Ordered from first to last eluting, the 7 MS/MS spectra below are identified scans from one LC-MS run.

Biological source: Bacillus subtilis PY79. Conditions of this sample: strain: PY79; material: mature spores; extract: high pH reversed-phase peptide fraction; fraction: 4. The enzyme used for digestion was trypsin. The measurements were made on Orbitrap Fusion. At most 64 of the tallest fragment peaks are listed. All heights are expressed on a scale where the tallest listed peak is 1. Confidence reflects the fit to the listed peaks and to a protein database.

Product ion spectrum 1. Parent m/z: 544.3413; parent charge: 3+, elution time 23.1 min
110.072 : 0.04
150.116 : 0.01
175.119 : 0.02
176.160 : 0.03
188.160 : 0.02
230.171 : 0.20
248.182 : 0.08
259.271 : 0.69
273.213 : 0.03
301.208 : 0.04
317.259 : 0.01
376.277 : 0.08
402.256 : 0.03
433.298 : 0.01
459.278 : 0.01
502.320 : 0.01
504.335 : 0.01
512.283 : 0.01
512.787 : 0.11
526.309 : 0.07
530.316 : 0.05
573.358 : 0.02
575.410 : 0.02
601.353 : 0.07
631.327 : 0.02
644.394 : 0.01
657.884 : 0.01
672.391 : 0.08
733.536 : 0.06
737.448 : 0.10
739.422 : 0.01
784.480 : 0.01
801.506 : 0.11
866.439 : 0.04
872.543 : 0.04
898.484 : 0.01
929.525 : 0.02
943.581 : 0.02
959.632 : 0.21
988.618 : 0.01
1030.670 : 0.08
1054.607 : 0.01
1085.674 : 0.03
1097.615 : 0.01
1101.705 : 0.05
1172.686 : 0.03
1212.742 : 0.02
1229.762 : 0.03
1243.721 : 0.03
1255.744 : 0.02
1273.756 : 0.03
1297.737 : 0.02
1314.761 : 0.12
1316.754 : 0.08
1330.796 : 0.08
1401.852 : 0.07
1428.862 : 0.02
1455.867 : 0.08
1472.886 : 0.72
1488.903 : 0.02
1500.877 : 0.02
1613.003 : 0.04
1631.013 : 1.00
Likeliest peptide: [+229.1629]-ATQAAPEK[+229.1629]K[+229.1629], 99%
Ions assigned: 1631.013 parent, 959.632 y4, 230.171 cleaved tag, 1030.670 y5, 376.277 y1, 672.391 b5, 601.353 b4, 733.536 y2, 1101.705 y6, 530.316 b3, 301.208 b1, 1229.762 y7, 273.213 a1, 402.256 b2, 1255.744 b8, 573.358 a4, 1212.742 y7-NH3, 898.484 b7, 644.394 a5, 502.320 a3

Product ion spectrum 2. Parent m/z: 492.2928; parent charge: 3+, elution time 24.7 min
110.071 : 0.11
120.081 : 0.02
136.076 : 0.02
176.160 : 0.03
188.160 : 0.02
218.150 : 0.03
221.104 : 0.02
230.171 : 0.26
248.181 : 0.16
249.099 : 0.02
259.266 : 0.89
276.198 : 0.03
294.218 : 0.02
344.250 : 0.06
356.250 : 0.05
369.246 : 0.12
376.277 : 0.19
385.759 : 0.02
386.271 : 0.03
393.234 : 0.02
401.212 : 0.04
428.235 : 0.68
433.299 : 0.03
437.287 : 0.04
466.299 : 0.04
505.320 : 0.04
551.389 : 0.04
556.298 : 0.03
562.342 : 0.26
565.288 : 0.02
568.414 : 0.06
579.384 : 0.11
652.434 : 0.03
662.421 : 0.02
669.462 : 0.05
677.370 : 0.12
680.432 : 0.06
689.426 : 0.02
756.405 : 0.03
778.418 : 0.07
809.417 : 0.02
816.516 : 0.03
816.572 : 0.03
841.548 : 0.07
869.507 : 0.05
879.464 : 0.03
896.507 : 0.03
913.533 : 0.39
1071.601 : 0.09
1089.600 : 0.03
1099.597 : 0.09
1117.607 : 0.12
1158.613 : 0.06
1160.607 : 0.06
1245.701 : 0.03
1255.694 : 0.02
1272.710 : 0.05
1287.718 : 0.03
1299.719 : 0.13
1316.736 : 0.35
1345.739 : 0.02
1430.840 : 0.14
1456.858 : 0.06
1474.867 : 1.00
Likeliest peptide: [+229.1629]-RPLTTDGEK[+229.1629], 99%
Ions assigned: 1474.867 parent, 913.533 b6, 230.171 cleaved tag, 562.342 y3, 376.277 y1, 677.370 y4, 579.384 b3-NH3, 1099.597 b8, 1071.601 y8-H2O, 778.418 y5, 680.432 b4-NH3, 568.414 a3, 466.299 b2-NH3, 505.320 y2, 386.271 b1, 1089.600 y8, 879.464 y6, 896.507 b6-NH3

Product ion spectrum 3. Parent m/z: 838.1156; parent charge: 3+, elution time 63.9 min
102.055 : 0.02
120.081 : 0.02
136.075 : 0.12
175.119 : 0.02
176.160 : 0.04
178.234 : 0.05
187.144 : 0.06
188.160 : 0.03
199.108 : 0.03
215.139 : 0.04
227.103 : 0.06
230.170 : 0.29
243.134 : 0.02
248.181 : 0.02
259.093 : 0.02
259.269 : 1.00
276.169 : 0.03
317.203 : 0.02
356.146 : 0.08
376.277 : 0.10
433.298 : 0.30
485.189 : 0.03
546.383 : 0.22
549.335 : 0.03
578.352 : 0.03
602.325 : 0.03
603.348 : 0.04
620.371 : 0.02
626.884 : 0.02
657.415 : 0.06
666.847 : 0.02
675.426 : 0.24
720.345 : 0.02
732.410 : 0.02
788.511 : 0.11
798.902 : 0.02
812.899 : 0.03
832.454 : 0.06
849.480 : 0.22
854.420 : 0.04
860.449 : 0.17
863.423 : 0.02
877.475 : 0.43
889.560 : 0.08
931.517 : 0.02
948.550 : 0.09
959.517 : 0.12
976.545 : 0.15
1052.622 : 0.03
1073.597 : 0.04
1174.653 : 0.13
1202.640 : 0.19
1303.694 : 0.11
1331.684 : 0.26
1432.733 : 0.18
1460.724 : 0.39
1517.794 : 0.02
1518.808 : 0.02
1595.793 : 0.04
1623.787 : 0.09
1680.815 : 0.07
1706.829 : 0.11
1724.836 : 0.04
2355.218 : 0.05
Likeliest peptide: [+229.1629]-SFRQEVPEEEYTIELGK[+229.1629], 99%
Ions assigned: 877.475 b5, 1460.724 b10, 433.298 y2, 230.170 cleaved tag, 1331.684 b9, 675.426 y4, 546.383 y3, 849.480 a5, 1202.640 b8, 1432.733 a10, 860.449 b5-NH3, 976.545 b6, 1174.653 a8, 136.075 immonium Y, 959.517 b6-NH3, 1303.694 a9, 788.511 y5, 1706.829 b12-H2O, 376.277 y1, 948.550 a6, 1623.787 b11, 889.560 y6, 356.146 int PEE, 657.415 y4-H2O, 227.103 int PE, 187.144 int TI-CO, 1595.793 a11, 603.348 b3-NH3, 215.139 int TI, 1073.597 b7, 1724.836 b12, 485.189 int PEEE, 199.108 int PE-CO, 1052.622 y7, 620.371 b3, 317.203 b1, 120.081 immonium F, 102.055 immonium E, 243.134 int IE, 259.093 int EE

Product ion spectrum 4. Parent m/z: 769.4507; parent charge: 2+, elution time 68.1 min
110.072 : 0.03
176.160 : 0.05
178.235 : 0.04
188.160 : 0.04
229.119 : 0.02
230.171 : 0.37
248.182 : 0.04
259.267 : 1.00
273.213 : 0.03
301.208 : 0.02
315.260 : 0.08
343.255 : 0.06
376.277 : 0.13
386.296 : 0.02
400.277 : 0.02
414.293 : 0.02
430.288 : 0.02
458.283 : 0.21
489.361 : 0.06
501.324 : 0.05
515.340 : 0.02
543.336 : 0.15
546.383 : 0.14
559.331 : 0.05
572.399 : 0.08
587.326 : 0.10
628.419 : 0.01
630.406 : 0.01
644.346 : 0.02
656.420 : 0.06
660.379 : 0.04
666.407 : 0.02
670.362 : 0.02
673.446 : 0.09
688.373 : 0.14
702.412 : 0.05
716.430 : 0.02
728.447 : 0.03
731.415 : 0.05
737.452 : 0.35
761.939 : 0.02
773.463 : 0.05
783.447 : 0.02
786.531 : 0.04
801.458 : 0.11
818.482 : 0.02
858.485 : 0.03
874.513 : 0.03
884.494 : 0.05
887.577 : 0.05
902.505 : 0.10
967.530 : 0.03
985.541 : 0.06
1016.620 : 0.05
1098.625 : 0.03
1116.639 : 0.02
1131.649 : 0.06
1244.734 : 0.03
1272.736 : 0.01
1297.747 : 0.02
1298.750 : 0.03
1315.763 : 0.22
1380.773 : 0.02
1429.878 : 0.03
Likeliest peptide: [+229.1629]-LDETLTM[+15.9949]LK[+229.1629], 99%
Ions assigned: 230.171 cleaved tag, 737.452 y4, 458.283 b2, 688.373 b4, 376.277 y1, 801.458 b5, 587.326 b3, 902.505 b6, 673.446 y4-CH4SO, 315.260 a1, 572.399 y3-CH4SO, 985.541 b7-CH4SO, 1131.649 y8-CH4SO, 489.361 y2, 343.255 b1, 1016.620 y7-CH4SO, 559.331 a3, 773.463 a5, 887.577 y6-CH4SO, 884.494 b6-H2O, 660.379 a4, 786.531 y5-CH4SO, 874.513 a6, 1098.625 b8-CH4SO, 430.288 a2, 670.362 b4-H2O, 783.447 b5-H2O

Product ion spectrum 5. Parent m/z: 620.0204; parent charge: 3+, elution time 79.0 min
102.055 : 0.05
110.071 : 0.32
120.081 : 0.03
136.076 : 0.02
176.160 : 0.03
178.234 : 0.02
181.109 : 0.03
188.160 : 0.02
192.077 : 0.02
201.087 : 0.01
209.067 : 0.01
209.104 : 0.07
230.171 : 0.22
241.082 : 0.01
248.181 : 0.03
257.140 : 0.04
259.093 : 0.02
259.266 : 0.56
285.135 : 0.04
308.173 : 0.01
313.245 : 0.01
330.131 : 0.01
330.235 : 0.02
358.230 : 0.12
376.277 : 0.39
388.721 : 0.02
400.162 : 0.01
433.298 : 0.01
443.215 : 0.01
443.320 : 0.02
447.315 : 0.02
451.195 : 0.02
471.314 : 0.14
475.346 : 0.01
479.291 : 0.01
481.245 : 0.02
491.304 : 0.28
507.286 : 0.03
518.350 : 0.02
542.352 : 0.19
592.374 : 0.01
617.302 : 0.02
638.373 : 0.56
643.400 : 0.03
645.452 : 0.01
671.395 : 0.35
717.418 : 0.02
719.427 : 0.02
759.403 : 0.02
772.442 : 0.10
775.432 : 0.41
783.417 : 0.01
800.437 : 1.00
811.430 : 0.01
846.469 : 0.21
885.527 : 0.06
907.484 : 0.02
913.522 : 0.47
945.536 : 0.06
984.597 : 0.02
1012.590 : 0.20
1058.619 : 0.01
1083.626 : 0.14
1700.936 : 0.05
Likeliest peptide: [+229.1629]-QIAEEIVAHFDK[+229.1629], 99%
Ions assigned: 800.437 b5, 638.373 y3, 913.522 b6, 775.432 y4, 376.277 y1, 671.395 b4, 110.071 immonium H, 491.304 y2, 230.171 cleaved tag, 846.469 y5, 1012.590 b7, 542.352 b3, 1083.626 b8, 471.314 b2, 358.230 b1, 772.442 a5, 209.104 int AH, 945.536 y6, 885.527 a6, 102.055 immonium E, 285.135 int HF, 257.140 int HF-CO, 120.081 immonium F, 643.400 a4, 181.109 int AH-CO, 330.235 a1, 443.320 a2, 259.093 int EE, 984.597 a7, 783.417 b5-NH3, 443.215 int IAEE, 1058.619 y7, 400.162 int HFD, 201.087 int AE, 308.173 int VAH, 330.131 int AEE, 241.082 int EE-H2O

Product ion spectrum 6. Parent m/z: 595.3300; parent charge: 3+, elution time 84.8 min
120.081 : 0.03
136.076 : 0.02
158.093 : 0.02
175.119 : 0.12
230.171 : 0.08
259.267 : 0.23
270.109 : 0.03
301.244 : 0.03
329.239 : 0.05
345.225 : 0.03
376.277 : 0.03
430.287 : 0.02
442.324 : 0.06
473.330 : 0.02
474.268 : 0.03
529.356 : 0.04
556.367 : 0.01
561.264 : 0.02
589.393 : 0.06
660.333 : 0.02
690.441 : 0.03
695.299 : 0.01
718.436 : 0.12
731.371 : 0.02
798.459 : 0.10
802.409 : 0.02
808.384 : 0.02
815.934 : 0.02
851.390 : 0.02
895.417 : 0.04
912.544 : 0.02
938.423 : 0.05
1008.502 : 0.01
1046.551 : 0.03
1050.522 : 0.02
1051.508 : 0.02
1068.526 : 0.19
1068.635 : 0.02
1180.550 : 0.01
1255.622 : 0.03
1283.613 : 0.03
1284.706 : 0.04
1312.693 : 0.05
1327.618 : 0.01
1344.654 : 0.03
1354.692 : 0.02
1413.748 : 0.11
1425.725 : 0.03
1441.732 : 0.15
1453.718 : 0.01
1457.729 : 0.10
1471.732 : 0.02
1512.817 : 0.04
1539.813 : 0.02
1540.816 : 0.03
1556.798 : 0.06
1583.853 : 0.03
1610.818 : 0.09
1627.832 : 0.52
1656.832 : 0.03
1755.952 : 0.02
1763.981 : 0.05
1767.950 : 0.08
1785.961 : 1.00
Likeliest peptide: [+229.1629]-LSVPGDIAAAVAEADR, 90%
Ions assigned: 1441.732 y15, 175.119 y1, 798.459 b6, 230.171 cleaved tag, 529.356 b3, 1255.622 y13, 561.264 y5, 158.093 y1-NH3, 731.371 y7, 1354.692 y14, 660.333 y6, 802.409 y8, 430.287 b2

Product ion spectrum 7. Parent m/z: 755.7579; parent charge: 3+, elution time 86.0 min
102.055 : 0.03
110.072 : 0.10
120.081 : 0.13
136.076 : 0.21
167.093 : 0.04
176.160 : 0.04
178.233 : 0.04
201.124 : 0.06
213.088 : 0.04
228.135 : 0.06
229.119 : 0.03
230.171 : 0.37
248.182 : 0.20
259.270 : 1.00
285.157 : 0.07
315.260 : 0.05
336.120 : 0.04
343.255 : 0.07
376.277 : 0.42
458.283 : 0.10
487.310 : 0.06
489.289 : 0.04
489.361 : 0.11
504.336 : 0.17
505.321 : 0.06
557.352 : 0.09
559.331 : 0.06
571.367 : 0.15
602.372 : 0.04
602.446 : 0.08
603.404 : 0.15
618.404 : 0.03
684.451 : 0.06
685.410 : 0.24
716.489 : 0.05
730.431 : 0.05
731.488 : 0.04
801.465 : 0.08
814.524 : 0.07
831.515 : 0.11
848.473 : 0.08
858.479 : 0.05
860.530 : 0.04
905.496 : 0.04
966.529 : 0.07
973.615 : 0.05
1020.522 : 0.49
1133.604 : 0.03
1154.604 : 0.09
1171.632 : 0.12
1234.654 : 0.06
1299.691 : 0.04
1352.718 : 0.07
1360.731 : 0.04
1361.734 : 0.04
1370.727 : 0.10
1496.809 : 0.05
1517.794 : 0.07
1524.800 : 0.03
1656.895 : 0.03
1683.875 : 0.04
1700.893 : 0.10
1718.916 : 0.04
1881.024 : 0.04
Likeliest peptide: [+229.1629]-LDVQYGDITSIDIVQK[+229.1629], 90%
Ions assigned: 1020.522 b7, 376.277 y1, 230.171 cleaved tag, 685.410 b4, 136.076 immonium Y, 504.336 y2, 603.404 y3, 831.515 y5, 458.283 b2, 557.352 b3, 848.473 b5, 343.255 b1, 1234.654 b9, 487.310 y2-NH3, 315.260 a1, 716.489 y4, 336.120 int YGD, 905.496 b6, 1133.604 b8